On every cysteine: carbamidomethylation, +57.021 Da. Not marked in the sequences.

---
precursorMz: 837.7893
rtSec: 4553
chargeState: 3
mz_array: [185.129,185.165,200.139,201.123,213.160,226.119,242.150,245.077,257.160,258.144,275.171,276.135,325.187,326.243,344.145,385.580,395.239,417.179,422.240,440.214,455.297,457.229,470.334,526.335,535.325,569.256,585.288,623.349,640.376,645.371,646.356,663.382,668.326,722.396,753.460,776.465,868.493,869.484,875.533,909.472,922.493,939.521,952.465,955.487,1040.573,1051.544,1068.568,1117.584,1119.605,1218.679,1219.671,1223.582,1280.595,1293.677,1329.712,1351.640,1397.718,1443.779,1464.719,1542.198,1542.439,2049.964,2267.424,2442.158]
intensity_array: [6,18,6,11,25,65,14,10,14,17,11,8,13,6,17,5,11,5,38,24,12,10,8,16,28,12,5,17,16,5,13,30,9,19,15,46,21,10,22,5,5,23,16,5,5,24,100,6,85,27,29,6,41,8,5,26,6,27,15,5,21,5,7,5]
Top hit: KNVLANIDAEPQVDEVLQLFQK [0.99]
Mods: none | Chemical formula: C112H183N29O36 | Mass error: +3.2 ppm | Intensity explained: 76% | Backbone bonds with an ion: 15 of 21 | Order not shown by the fragments: K1-L4, P11-Q12, D14-E15, Q21-K22
Labelled peaks: 275.17 -> y2, 422.24 -> y3, 535.33 -> y4, 663.38 -> y5, 776.47 -> y6, 875.53 -> y7, 1119.61 -> y9, 1218.68 -> y10, 1443.78 -> y12, 722.40 -> y12^2+, 455.30 -> b4, 526.34 -> b5, 640.38 -> b6, 753.46 -> b7, 868.49 -> b8, 939.52 -> b9, 1068.57 -> b10, 1293.68 -> b12, 257.16 -> y2-18, 258.14 -> y2-17, 646.36 -> y5-17, 1329.71 -> y11-17, 226.12 -> b2-17, 325.19 -> b3-17, 623.35 -> b6-17, 922.49 -> b9-17, 1051.54 -> b10-17, 1040.57 -> a10, 185.13 -> LA internal, 185.17 -> VL-28 internal, 213.16 -> VL internal, 242.15 -> LQ internal, 245.08 -> DE internal, 276.14 -> FQ internal, 344.15 -> VDE internal, 440.21 -> PQVD internal, 457.23 -> DEVL internal, 569.26 -> PQVDE internal, 668.33 -> PQVDEV internal

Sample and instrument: Proteolysis: trypsin. Instrument | Q Exactive.